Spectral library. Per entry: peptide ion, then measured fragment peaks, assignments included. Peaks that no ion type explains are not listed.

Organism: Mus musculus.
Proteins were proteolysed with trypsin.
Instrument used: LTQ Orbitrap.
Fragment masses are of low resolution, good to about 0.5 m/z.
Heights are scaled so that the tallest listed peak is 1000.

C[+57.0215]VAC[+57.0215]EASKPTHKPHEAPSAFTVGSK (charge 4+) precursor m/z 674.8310
260.2; 21 [b2] / 602.2; 215 [b16^3 or b5-H2O] / 620.3; 58 [b5] / 621.1; 27 [b5 M+1] / 638.7; 426 [y6] / 813.1; 1000 [y23^3] / 893.4; 112 [y9 or b16-H2O^2] / 895.8; 119 [y17^2] / 902.4; 91 [b16^2]
Confidence: confident